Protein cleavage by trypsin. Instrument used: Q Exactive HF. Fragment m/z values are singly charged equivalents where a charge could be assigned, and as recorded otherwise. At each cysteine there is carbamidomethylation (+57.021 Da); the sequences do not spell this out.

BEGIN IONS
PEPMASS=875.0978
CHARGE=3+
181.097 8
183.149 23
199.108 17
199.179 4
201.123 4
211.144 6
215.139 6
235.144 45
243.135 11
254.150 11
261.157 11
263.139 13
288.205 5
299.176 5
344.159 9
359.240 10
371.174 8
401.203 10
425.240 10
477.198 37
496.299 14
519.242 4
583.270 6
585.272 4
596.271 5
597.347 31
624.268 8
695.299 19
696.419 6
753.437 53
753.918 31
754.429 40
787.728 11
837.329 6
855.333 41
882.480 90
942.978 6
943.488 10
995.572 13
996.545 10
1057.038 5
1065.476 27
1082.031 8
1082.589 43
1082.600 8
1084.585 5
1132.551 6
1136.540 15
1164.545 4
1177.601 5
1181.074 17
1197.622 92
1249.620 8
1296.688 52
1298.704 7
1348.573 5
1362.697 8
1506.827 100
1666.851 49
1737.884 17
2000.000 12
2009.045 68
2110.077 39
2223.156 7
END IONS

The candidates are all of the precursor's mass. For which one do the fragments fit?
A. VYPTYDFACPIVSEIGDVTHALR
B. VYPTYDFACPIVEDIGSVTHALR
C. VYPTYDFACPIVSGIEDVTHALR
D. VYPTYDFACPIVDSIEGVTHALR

D

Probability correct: 99%
Labelled peaks:
- y2, 288.205
- y3, 359.240
- y4, 496.299
- y5, 597.347
- y5++, 299.176
- y6, 696.419
- y7, 753.437
- y8, 882.480
- y9, 995.572
- y10, 1082.600
- y11, 1197.622
- y12, 1296.688
- y14, 1506.827
- y14++, 753.918
- y15, 1666.851
- y16, 1737.884
- y17++, 942.978
- y18, 2000.000
- y19++, 1082.031
- y20++, 1132.551
- y21++, 1181.074
- y21+++, 787.728
- b2, 263.139
- a2, 235.144
- internal PT-H2O, 181.097
- internal PI-CO, 183.149
- internal PT, 199.108
- internal SI, 201.123
- internal PI, 211.144
- internal IE-CO, 215.139
- internal IE, 243.135
- internal CPI, 371.174
- internal PIVD, 425.240
- internal PTYD, 477.198
- internal PTYDF, 624.268
- internal PTYDFA, 695.299
- y17++ isotope, 943.488